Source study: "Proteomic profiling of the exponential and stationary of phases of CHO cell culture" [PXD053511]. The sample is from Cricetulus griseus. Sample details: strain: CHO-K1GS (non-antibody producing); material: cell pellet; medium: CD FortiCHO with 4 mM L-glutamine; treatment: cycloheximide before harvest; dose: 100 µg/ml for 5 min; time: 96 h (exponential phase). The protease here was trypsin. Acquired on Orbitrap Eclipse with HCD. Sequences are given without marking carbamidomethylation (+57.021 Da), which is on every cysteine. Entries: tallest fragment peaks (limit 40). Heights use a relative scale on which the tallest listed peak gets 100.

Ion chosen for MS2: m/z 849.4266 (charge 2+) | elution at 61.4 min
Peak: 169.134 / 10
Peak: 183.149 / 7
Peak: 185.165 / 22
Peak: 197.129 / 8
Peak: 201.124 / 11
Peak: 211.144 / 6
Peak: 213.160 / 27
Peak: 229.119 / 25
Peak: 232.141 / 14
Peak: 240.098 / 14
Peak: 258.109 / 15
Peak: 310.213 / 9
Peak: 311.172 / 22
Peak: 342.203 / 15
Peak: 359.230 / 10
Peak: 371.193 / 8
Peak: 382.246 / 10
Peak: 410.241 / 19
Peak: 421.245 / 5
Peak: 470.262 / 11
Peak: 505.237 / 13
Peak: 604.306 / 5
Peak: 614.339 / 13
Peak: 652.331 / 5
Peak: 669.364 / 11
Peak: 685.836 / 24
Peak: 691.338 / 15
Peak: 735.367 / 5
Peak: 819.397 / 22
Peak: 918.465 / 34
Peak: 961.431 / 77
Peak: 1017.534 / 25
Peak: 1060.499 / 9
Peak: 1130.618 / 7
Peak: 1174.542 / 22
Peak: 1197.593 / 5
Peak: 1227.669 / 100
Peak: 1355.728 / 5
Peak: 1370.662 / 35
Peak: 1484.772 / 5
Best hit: EVVPVNVPEAQEEMK
Est. probability: 90%
Modifications: none
Chemical formula: C73H120N18O26S
Calculated mass: 1696.8342 Da
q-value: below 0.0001
Residues whose order the peaks leave open: E1-V2, P4-V5, P8-K15
Assignments: a2 (201.12) | b2 (229.12) | internal PVN (311.17) | internal VPVN (410.24) | y12 2+ (685.84) | y13 2+ (735.37) | y8 (961.43) | b10-NH3 (1017.53) | y9 (1060.50) | y10 (1174.54) | y12 (1370.66)
Probably co-isolated: VLEQPIVVQSVGTDGR/2 at m/z 848.97, with b2 (213.16) | y2 (232.14) | b3 (342.20) | b4 (470.26) | y5 (505.24) | y6 (604.31) | y7 (691.34) | y8 (819.40) | y9 (918.47) | y11 (1130.62) | y12 (1227.67) | y13 (1355.73) | y14 (1484.77)